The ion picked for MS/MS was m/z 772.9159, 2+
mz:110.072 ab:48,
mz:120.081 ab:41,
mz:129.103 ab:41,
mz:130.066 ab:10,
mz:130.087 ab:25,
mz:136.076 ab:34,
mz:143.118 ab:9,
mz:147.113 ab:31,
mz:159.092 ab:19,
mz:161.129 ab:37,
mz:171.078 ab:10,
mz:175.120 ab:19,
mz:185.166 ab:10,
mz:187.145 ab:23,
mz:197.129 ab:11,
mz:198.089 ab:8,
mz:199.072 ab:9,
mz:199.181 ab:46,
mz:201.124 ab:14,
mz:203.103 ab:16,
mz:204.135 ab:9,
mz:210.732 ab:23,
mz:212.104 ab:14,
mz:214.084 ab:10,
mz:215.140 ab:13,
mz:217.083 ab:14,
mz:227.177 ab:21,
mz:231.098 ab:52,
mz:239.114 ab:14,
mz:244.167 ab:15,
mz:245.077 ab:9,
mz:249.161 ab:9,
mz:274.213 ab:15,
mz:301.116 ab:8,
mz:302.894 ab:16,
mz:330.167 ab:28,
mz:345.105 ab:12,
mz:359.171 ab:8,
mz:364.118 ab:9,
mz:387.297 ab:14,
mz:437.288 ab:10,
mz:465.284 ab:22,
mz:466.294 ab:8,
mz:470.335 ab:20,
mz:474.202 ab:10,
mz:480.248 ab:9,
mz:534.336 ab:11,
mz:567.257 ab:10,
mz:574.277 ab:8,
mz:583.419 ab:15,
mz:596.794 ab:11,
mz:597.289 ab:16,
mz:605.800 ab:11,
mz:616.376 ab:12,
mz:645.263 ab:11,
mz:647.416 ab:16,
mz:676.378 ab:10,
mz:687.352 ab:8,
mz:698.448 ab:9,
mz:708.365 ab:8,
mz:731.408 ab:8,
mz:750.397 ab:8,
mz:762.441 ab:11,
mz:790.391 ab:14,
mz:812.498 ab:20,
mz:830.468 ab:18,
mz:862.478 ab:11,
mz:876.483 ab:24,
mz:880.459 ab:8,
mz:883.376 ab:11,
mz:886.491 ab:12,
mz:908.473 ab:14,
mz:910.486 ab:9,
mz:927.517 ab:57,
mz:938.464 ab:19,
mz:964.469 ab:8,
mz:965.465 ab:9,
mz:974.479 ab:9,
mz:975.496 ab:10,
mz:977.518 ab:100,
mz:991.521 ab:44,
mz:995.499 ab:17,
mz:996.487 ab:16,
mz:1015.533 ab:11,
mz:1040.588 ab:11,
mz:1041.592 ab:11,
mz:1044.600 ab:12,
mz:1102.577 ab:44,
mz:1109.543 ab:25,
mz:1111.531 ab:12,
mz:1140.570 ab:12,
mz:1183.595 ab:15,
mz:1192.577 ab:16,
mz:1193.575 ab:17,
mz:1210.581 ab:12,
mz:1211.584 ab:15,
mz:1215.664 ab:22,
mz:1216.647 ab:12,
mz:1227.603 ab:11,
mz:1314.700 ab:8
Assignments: 175.120 y1, 203.103 a2, 231.098 b2, 330.167 b3, 1102.577 y9, 1215.664 y10
Best candidate: TEVLSEDLLQIER
Match probability: 90%
Mods: none; Precursor mass error: +5.1 ppm; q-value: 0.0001; Order not shown by the fragments: T1-E2, S5-E12

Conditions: The sample under study is from Homo sapiens. Protease: trypsin. These are HCD spectra acquired on Orbitrap Fusion Lumos.